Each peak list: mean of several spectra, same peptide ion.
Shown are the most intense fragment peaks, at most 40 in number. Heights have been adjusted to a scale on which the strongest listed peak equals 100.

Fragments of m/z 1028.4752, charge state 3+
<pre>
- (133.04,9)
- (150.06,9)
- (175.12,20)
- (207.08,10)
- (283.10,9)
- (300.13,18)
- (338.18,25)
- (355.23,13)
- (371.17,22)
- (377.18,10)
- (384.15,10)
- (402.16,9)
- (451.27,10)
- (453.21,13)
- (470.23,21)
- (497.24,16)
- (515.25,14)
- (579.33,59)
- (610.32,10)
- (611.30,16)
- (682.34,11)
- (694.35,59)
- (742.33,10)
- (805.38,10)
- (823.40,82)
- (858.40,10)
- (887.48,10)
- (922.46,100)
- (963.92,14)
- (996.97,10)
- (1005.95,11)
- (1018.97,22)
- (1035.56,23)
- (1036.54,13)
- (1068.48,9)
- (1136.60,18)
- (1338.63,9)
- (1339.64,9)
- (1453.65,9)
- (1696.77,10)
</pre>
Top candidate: ANDTLLAGGTMN[+0.9840]NLGGEDSDTIVEN[+0.9840]GAIYR [50%] / ANDTLLAGGTMNN[+0.9840]LGGEDSDTIVEN[+0.9840]GAIYR [40%]
Fragment annotation under the best match: y1 at 175.12, b3-H2O at 283.10, y2 at 338.18, internal LLAG at 355.23, b4-H2O at 384.15, b4 at 402.16, y3 at 451.27, b5-H2O at 497.24, b5 at 515.25, y5 at 579.33, b6-H2O at 610.32, b6-NH3 at 611.30, b7-NH3 at 682.34, y6 at 694.35, y7-H2O at 805.38, y7 at 823.40, y8 at 922.46, y10 at 1136.60, y16 at 1696.77

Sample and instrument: The sample analysed here came from Escherichia coli. Fragment ions were generated by HCD.